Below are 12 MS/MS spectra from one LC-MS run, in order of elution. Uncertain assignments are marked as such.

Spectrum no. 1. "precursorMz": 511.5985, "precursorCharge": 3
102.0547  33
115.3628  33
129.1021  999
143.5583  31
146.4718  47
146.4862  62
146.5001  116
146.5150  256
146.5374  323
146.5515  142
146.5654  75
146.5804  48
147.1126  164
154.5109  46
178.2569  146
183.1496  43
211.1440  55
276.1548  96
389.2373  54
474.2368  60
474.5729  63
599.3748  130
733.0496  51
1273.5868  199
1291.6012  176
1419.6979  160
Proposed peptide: LKEC[Carbamidomethyl]C[Carbamidomethyl]DKPILEK
Certainty: 0.50
Next best: LKEC[Carbamidomethyl]C[Carbamidomethyl]DKPLLEK (confidence 0.50)
Leucine and isoleucine cannot be told apart here.
Fragment ions, assuming the first:
y1	147.11
y2	276.15
y3	389.24
y5	599.37
y10	1291.60
y11	1419.70
y1-H2O	129.10
y10-H2O	1273.59
imm(E)	102.05

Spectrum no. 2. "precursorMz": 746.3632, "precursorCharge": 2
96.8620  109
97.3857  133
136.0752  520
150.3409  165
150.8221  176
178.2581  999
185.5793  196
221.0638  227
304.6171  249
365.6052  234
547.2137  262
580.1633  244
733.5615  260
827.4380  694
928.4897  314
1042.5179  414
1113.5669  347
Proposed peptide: YTNANTPDRLQQA
Certainty: 0.90
Fragment ions:
y7	827.44
y8	928.49
y9	1042.52
y10	1113.57
b5-NH3	547.21
imm(Y)	136.08

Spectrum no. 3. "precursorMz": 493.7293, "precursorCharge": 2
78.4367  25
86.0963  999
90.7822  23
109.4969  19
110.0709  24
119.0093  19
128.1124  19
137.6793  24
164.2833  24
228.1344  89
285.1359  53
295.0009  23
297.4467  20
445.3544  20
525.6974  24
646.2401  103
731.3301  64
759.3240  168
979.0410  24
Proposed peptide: AVGIWHC[Carbamidomethyl]GS
Certainty: 0.30
Next best: anything else (confidence 0.70)
Fragment ions:
y5	646.24
y6	759.32
b3	228.13
imm(L/I)	86.10
imm(H)	110.07

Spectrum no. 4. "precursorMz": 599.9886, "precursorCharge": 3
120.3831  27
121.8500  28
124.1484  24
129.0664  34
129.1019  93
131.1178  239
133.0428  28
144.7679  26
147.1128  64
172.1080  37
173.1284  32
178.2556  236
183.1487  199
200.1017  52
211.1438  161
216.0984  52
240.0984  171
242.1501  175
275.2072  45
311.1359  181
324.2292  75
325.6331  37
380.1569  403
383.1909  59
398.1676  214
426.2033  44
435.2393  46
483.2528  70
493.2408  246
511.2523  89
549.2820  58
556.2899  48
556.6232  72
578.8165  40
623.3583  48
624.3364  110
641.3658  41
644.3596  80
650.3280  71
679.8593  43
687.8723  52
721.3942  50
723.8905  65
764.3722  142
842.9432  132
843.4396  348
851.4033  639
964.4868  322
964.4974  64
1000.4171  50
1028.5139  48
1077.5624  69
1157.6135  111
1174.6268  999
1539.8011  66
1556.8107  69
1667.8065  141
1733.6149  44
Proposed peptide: LQQ[Ammonia-loss]ASLPLLSNTNC[Carbamidomethyl]KK
Certainty: 0.70
Next best: anything else (confidence 0.30)
Fragment ions:
y1	147.11
y2	275.21
y3	435.24
y4	549.28
y5	650.33
y6	764.37
y7	851.40
y7^2	426.20
y8	964.49
y9	1077.56
y10	1174.63
y11^2	644.36
y12^2	687.87
y14	1556.81
y15^2	842.94
b2	242.15
b5	511.25
b6	624.34
b7	721.39
y1-H2O	129.10
y10-H2O^2	578.82
y14-NH3	1539.80
b5-H2O	493.24
a5	483.25
int LP-CO	183.15
int LP	211.14
int NT	216.10
int QQ[Ammonia-loss]	240.10
int QQ[Ammonia-loss]A	311.14
int LPL	324.23
int Q[Ammonia-loss]ASL	383.19
int QQ[Ammonia-loss]AS	398.17
imm(C(cam))	133.04

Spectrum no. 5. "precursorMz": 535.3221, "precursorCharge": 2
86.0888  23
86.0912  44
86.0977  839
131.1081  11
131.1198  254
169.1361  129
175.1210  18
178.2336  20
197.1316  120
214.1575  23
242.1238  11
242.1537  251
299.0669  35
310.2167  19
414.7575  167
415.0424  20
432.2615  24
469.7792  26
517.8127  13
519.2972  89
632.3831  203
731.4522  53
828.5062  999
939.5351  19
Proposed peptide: IQPVLSGLSR
Certainty: 0.99
Fragment ions:
y1	175.12
y4	432.26
y5	519.30
y6	632.38
y7	731.45
y8	828.51
y8^2	414.76
b2	242.15
y9-NH3	939.54
y9-H2O^2	469.78
a2	214.16
int PV-CO	169.14
int PV	197.13
int PVL	310.22
imm(L/I)	86.10

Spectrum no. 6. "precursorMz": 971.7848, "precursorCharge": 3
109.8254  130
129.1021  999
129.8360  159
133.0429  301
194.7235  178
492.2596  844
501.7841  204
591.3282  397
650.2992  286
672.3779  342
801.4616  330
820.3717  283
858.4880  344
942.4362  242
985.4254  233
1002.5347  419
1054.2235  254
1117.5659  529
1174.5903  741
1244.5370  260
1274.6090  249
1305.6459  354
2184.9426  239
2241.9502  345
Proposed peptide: IKDAMIC[Carbamidomethyl]AGASGVSSC[Carbamidomethyl]MGDSGGPLVC[Carbamidomethyl]K[Carbamidomethyl]K
Certainty: 0.40
Next best: anything else (confidence 0.60)
Fragment ions:
y3	492.26
y4	591.33
y6	801.46
y7	858.49
y9	1002.53
y10	1117.57
y11	1174.59
y12	1305.65
y15^2	820.37
y22	2241.95
b6	672.38
b13	1274.61
y1-H2O	129.10
b9-H2O	942.44
imm(C(cam))	133.04

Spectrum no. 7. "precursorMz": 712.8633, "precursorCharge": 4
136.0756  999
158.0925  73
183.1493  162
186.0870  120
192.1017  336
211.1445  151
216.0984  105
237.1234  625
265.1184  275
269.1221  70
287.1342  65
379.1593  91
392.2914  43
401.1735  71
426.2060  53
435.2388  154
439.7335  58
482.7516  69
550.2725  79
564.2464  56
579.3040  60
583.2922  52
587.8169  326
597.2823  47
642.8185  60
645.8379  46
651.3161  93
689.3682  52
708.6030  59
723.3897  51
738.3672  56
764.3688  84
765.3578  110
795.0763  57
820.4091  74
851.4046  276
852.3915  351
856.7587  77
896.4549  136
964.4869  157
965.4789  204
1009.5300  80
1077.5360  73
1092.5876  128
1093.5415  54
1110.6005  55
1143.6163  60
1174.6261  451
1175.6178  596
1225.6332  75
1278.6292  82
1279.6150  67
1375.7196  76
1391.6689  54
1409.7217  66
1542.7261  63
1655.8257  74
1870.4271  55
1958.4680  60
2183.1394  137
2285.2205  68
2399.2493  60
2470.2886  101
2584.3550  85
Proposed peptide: YTNANTPDRLQQ[Deamidated]ASLPLLSNTNC[Carbamidomethyl]KK
Certainty: 0.35
Next best: YTNANTPDRLQ[Deamidated]QASLPLLSNTNC[Carbamidomethyl]KK (confidence 0.30); YTNANTPDRLQQASLPLLSNTNC[Carbamidomethyl]KK isolated at M+1 (confidence 0.15); anything else (confidence 0.20)
Fragment ions, assuming the first:
y3	435.24
y6	764.37
y7	851.40
y7^2	426.21
y8	964.49
y8^2	482.75
y10	1174.63
y10^2	587.82
y13^2	723.39
y19^2	1092.59
y20	2285.22
y21	2399.25
y22	2470.29
y23	2584.36
b2	265.12
b3	379.16
b5	564.25
y10-NH3^2	579.30
b23-H2O^2	1278.63
a2	237.12
parent-NH3^4	708.60
int NA-CO	158.09
int LP-CO	183.15
int NA	186.09
int LP	211.14
int TN	216.10
int TNA-H2O	269.12
int TNA	287.13
imm(Y)	136.08

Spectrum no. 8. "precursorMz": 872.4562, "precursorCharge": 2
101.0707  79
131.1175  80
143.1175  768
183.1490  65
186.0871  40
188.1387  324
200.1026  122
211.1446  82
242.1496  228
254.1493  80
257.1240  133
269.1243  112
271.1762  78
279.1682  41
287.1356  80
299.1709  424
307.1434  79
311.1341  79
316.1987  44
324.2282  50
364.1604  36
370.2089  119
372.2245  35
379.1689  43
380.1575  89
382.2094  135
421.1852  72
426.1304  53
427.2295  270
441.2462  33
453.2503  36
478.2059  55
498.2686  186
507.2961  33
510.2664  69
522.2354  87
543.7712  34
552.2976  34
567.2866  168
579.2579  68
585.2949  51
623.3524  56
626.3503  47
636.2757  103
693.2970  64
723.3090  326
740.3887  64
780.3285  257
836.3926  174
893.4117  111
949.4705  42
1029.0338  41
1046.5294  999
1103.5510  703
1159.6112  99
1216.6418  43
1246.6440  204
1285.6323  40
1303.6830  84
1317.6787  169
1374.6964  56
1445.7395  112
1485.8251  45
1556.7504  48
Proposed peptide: [Carbamidomethyl]-LQQASLPLLSNTNC[Carbamidomethyl]K
Certainty: 0.75
Next best: anything else (confidence 0.25)
Fragment ions:
y2	307.14
y3	421.19
y4	522.24
y5	636.28
y6	723.31
y7	836.39
y8	949.47
y9	1046.53
y10	1159.61
y11	1246.64
y12	1317.68
y13	1445.74
b2	299.17
b3	427.23
b4	498.27
b5	585.29
b5-H2O	567.29
a1	143.12
a2	271.18
int LP-CO	183.15
int QA	200.10
int LP	211.14
int QQ	257.12
int QAS-H2O	269.12
int QAS	287.14
int LPL	324.23
int PLLSNT	626.35
imm(Q)	101.07

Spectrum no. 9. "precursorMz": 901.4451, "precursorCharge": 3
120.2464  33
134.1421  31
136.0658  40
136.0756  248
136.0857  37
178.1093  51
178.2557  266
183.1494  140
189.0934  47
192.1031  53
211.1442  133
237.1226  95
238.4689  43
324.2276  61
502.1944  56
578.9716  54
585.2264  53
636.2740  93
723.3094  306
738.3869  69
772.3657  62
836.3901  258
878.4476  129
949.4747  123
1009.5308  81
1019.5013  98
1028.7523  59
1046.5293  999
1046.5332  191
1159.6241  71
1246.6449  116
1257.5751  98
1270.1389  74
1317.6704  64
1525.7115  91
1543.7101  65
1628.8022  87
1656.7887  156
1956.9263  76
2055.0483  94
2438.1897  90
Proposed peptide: YTN[Ammonia-loss]ANTPDRLQQASLPLLSNTNC[Carbamidomethyl]K
Certainty: 0.35
Next best: YTNAN[Ammonia-loss]TPDRLQQASLPLLSNTNC[Carbamidomethyl]K (confidence 0.35); anything else (confidence 0.30)
The fragments leave the site open.
Fragment ions, assuming the first:
y5	636.27
y6	723.31
y7	836.39
y8	949.47
y9	1046.53
y10	1159.62
y11	1246.64
y12	1317.67
y18	2055.05
y22	2438.19
y23^2	1270.14
b11	1257.58
b14	1543.71
b14^2	772.37
b15	1656.79
b14-H2O	1525.71
a2	237.12
a15	1628.80
int LP-CO	183.15
int LP	211.14
int LPL	324.23
int PDRLQQ	738.39
imm(Y)	136.08

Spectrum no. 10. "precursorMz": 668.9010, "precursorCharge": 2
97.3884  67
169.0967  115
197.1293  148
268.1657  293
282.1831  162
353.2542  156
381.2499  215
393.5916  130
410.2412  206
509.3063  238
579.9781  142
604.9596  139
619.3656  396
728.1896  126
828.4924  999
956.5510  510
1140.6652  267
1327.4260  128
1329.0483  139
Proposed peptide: VPAIQPVLSGLSR
Certainty: 0.90
Fragment ions:
y8	828.49
y9	956.55
y11	1140.67
y12^2	619.37
b2	197.13
b3	268.17
b4	381.25
b5	509.31
a4	353.25
int PA	169.10
int PAI	282.18
int PAIQ	410.24

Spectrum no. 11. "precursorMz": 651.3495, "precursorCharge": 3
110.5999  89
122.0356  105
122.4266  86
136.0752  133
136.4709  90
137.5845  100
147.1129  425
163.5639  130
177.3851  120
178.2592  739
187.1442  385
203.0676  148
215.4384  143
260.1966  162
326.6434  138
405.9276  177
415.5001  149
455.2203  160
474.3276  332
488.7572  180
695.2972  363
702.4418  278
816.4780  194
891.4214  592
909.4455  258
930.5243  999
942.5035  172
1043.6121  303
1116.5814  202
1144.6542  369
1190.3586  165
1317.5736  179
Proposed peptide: N[Deamidated]SKYNSLTINNDITLLK
Certainty: 0.80
Next best: NSKYN[Deamidated]SLTINNDITLLK (confidence 0.15)
The fragments leave the site open.
Fragment ions, assuming the first:
y1	147.11
y2	260.20
y3^2	187.14
y4	474.33
y6	702.44
y7	816.48
y8	930.52
y9	1043.61
y10	1144.65
b2	203.07
b6	695.30
b8	909.45
b8^2	455.22
b8-H2O	891.42
imm(Y)	136.08

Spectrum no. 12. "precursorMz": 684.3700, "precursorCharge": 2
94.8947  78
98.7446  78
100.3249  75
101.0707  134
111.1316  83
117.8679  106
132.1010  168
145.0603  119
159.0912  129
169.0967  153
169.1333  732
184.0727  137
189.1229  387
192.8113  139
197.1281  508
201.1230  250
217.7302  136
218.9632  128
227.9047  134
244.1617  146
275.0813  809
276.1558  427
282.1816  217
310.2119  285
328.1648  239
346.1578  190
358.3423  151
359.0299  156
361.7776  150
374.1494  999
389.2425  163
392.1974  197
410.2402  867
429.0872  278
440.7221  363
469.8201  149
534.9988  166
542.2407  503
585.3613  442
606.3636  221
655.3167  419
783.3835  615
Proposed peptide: GC[Carbamidomethyl]GVPAIQPVLSGL
Certainty: 0.99
Fragment ions:
y1	132.10
y2	189.12
y3	276.16
y4	389.24
y6	585.36
b3	275.08
b4	374.15
b6	542.24
b8	783.38
a4	346.16
int SG	145.06
int PA	169.10
int VP-CO	169.13
int VP	197.13
int LS	201.12
int PAI	282.18
int PVL	310.21
int PAIQ	410.24
int PAIQPV	606.36
imm(Q)	101.07

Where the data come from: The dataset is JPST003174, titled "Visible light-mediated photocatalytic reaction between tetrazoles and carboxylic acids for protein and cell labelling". The sample: material: chymotrypsinogen protein. Protein cleavage by trypsin. The spectra were recorded with HCD fragmentation.